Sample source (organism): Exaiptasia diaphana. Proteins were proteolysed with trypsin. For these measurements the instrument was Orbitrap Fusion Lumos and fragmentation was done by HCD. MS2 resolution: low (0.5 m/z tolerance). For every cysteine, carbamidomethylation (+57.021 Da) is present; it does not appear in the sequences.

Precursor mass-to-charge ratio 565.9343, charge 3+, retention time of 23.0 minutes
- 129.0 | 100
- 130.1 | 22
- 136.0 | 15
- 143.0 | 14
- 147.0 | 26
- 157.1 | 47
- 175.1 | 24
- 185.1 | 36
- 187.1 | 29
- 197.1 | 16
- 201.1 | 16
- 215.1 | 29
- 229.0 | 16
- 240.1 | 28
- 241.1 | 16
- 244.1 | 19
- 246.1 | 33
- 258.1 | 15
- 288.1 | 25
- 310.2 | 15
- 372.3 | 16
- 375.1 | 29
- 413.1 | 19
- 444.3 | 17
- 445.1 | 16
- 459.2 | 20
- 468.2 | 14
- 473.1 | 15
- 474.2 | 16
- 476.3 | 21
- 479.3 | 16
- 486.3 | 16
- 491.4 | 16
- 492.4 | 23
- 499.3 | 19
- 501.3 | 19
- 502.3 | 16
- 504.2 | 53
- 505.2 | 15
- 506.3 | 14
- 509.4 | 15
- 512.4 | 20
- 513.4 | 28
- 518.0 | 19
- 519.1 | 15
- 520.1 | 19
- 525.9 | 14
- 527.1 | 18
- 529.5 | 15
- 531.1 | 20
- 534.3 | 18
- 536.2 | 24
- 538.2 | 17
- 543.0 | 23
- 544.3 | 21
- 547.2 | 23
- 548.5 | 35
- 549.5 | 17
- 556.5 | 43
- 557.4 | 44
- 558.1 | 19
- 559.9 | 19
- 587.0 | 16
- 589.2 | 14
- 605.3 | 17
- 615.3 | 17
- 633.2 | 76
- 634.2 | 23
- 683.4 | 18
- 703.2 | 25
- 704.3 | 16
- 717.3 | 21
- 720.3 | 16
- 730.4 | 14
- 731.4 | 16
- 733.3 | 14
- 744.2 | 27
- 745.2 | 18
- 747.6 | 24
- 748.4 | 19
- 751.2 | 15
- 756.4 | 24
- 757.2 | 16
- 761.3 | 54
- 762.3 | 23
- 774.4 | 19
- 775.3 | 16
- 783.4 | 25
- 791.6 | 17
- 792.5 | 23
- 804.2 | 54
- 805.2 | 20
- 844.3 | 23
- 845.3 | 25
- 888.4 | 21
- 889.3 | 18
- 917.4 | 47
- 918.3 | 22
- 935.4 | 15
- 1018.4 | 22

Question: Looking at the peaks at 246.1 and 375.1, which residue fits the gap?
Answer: gap=129.0; residue=glutamate (E); residue mass=129.0

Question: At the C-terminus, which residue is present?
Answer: R = arginine.

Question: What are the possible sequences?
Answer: LAEKYDSQQEEEAR
ID confidence: 99%

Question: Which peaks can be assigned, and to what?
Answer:
633.2	y5
761.3	y6
504.2	y4
917.4	b8-H2O
157.1	a2 or y1-H2O
185.1	b2
246.1	y2
375.1	y3
703.2	b6-NH3
175.1	y1
756.4	y12(2+)
762.3	y6 iso1
634.2	y5 iso1
918.3	b8-H2O iso1
605.3	b5
229.0	y2-NH3
720.3	b6
136.0	imm. Y
935.4	b8
505.2	y4 iso1
468.2	b8(2+)

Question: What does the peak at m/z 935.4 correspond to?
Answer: m/z 935.4 is labelled b8, which refers to the first 8 residues (LAEKYDSQ), charge 1+.